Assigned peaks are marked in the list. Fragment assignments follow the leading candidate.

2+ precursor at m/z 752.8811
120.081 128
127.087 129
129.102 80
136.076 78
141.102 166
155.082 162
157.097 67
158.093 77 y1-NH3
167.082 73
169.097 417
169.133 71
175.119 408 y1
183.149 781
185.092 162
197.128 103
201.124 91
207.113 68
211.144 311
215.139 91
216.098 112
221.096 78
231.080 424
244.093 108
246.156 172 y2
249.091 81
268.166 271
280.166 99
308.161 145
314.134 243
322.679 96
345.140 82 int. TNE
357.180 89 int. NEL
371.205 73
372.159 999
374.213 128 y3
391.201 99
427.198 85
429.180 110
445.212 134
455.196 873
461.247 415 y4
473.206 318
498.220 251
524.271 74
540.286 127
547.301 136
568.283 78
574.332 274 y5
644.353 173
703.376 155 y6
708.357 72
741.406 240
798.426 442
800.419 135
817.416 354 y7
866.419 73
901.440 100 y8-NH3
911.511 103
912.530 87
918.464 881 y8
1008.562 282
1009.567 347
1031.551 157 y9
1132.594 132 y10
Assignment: QLMTLTNELSQAR
Probability: 0.90
Mods: none
Monoisotopic mass: 1503.7715 Da
Mass error: -15.9 ppm
From protein: FERM domain-containing protein (EZR, A0ABI7YBG6)
Protein positions: 530-542
Organism: Felis catus
Measured neutral mass: 1503.748 Da
Probably co-isolated: ASPSPTDPIIPAVPIGPPPAGFR (3+, m/z 752.09): y5 547.301, y6 644.353, y7 741.406, y8 798.426, y9 911.511, y10 1008.562

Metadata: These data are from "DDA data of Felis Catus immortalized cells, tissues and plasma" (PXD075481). The sample analysed here came from Felis catus. Sample conditions: material: brain tissue; health: healthy. The digest was prepared with trypsin. The mass spectrometer used was Q Exactive HF, with HCD as the fragmentation method.